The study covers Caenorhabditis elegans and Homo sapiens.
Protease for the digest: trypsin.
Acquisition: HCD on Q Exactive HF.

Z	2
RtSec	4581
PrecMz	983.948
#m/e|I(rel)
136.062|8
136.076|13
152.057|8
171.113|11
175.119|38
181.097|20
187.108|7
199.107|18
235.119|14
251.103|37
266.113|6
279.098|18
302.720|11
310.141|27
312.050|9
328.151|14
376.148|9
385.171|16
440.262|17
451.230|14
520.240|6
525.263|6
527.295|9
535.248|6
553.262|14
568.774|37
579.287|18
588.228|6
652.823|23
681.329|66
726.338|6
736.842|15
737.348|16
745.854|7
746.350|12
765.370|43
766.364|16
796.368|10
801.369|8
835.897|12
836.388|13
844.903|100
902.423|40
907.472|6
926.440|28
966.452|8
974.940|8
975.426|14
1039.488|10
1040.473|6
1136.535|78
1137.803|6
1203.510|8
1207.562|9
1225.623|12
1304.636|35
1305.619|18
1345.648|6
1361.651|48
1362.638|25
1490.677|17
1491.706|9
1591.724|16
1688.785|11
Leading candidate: DYPTEGPAPHHWQFER - 99%
Modifications: none
Theoretical neutral mass: 1965.8758 Da
Backbone bonds with an ion: 14 of 15
Species: Caenorhabditis elegans
Explained peaks: 844.903: y(14)++ | 1136.535: y(8) | 681.329: y(11)++ | 1361.651: y(11) | 765.370: y(5) | 902.423: y(6) | 175.119: y(1) | 251.103: a(2) | 568.774: y(8)++ | 1304.636: y(10) | 926.440: y(15)++ | 310.141: PTE-H2O internal | 652.823: y(10)++ | 181.097: PT-H2O internal | 279.098: b(2) | 199.107: PT internal | 579.287: y(4) | 1490.677: y(12) | 1591.724: y(13) | 737.348: y(12)-NH3++ | 385.171: PTEG internal | 736.842: y(12)-H2O++ | 451.230: y(3) | 975.426: prec-NH3++ | 328.151: PTE internal | 235.119: PH internal | 553.262: PTEGPA internal | 136.076: imm. Y | 836.388: y(14)-NH3++ | 835.897: y(14)-H2O++ | 746.350: y(12)++ isotope | 171.113: PT-CO internal | 1688.785: y(14) | 796.368: y(13)++ | 1039.488: y(7) | 1207.562: y(9) | 376.148: b(3) | 974.940: prec-H2O++ | 745.854: y(12)++ | 588.228: b(5)-H2O